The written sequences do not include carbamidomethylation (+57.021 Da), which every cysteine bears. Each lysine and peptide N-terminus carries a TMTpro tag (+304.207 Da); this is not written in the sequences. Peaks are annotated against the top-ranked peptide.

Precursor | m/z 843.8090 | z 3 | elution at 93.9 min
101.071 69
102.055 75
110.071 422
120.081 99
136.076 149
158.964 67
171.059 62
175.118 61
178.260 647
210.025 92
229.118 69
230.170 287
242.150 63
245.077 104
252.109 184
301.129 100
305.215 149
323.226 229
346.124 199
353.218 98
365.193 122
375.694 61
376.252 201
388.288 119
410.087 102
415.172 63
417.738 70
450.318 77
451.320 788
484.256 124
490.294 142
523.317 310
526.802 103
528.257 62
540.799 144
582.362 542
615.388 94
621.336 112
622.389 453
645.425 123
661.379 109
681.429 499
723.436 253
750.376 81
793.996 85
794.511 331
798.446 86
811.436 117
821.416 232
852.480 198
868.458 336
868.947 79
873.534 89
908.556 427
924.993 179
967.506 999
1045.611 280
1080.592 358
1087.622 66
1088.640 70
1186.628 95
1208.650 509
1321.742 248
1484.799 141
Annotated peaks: 451.320 [y1]; 582.362 [y2]; 681.429 [y3]; 794.511 [y4]; 908.556 [y5]; 1045.611 [y6]; 661.379 [y8(2+)]; 376.252 [b1]; 523.317 [b2]; 622.389 [b3]; 723.436 [b4]; 852.480 [b5]; 967.506 [b6]; 1080.592 [b7]; 1208.650 [b8]; 1321.742 [b9]; 1484.799 [b10]; 811.436 [b11(2+)]; 868.458 [b12(2+)]; 924.993 [b13(2+)]; 229.118 [internal DI]; 242.150 [internal IQ]; 245.077 [internal ED]; 252.109 [internal HN]; 301.129 [internal YH]; 346.124 [internal TED]; 365.193 [internal HNL]; 415.172 [internal YHN]; 528.257 [internal LYHN]; 101.071 [imm Q]; 102.055 [imm E]; 110.071 [imm H]; 120.081 [imm F]; 136.076 [imm Y]; 305.215 [cleaved tag]
Peptide call: AFVTEDIQLYHNLVMK
Est. probability: 0.99
Chemical formula: C104[13C]14H187N23[15N]4O31S
Theoretical neutral mass: 2528.3958 Da
Precursor mass error: +3.7 ppm
Explained intensity: 71%
Cleavages seen: 15 of 15
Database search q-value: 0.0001
Source protein: Selenoprotein M (Selenom, Q8VHC3)
Position in protein: 58-73
Protein's organism: Mus musculus
Observed mass: 2528.405 Da
Order taken from the database: none

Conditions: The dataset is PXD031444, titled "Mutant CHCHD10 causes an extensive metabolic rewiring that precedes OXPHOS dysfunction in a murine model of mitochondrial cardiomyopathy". Organism: Mus musculus. Sample conditions: material: heart. Cleavage enzyme: trypsin. Mass spectrometer: Orbitrap Fusion Lumos. Fragmentation method: HCD.